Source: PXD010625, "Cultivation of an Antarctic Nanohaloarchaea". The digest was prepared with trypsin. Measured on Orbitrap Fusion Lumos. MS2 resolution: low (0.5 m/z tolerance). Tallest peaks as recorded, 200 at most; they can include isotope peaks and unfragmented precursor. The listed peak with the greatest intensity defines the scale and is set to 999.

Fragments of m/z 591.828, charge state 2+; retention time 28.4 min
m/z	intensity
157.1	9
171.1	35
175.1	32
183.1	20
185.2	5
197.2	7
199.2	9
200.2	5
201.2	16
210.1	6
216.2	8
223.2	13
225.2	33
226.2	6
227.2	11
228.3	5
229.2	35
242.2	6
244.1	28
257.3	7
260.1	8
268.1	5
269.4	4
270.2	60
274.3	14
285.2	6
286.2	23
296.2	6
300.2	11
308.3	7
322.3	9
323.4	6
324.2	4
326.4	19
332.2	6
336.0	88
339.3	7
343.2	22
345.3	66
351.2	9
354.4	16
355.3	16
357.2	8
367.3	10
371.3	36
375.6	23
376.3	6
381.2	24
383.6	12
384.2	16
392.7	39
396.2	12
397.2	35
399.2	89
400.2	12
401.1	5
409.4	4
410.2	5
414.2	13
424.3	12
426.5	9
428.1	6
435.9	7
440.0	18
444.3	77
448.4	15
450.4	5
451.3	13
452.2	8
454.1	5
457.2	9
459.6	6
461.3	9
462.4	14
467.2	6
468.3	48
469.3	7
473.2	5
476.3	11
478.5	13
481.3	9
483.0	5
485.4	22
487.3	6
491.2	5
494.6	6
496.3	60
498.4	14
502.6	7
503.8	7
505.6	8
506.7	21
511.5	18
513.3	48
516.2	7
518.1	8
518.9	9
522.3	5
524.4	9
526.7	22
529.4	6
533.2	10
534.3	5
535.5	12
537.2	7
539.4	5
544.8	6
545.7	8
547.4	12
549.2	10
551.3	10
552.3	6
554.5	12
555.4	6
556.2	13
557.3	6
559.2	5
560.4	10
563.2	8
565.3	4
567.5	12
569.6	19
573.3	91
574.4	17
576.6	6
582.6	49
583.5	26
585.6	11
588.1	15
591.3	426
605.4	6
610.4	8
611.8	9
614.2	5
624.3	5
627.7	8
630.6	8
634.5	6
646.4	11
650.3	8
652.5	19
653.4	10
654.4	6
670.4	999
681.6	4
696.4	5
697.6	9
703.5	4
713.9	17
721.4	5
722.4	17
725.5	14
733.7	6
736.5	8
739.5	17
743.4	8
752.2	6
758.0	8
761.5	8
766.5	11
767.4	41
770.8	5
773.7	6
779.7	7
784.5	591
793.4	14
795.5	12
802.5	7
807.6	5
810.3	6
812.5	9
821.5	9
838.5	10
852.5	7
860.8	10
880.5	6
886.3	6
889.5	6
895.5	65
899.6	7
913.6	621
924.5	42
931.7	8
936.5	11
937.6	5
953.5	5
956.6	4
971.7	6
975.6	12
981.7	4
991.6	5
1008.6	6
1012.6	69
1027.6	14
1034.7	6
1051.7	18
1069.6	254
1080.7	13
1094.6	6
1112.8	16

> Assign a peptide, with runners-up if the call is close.
LGVENPEVAVR, 99%

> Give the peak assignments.
171.1	b2
175.1	y1
270.2	b3
336.0	y6++
345.3	y3
371.3	a4
381.2	b4-H2O
392.7	y7++
399.2	b4
400.2	b4 isotope
444.3	y4
485.4	a5
496.3	b5-NH3
506.7	y9++
513.3	b5
573.3	y5
574.4	y5 isotope
670.4	y6
767.4	y7-NH3
784.5	y7
895.5	y8-H2O
913.6	y8
1012.6	y9
1069.6	y10

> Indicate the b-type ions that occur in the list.
b2, b3, b4 and b5.